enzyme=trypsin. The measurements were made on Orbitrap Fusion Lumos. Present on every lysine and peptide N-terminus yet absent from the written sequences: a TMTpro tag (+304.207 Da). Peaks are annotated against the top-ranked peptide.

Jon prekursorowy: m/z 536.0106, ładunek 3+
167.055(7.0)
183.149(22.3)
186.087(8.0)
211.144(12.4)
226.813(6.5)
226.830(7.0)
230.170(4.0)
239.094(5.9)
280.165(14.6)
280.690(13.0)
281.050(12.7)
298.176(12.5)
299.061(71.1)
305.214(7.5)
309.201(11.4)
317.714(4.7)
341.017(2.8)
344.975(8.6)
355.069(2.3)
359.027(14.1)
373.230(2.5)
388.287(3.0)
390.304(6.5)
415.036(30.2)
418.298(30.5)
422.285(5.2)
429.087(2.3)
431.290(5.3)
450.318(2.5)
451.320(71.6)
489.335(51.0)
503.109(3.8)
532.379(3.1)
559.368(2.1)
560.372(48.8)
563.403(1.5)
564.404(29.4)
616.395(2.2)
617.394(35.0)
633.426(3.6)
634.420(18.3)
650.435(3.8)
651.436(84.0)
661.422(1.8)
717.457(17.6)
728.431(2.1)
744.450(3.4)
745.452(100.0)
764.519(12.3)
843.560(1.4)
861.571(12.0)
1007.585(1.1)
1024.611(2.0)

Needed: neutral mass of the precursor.
The m/z less the proton mass (1.00728), all multiplied by 3, is 1605.010 Da.

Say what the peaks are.
183.149: int(PL-CO), 186.087: int(GQ), 211.144: int(PL), 280.165: int(PLS-H2O), 298.176: int(PLS), 305.214: whole tag, 390.304: a1, 418.298: b1, 422.285: y5-H2O^2+, 431.290: y5^2+, 451.320: y1, 489.335: b2, 532.379: a3, 560.372: b3, 564.404: y2, 617.394: b4, 633.426: y3-H2O, 651.436: y3, 717.457: a5, 728.431: b5-NH3, 745.452: b5, 764.519: y4, 843.560: y5-H2O, 861.571: y5, 1024.611: b8-H2O

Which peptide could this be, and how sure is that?
IAAGQPLSIK
Estimated confidence: confident
Other candidates: n/a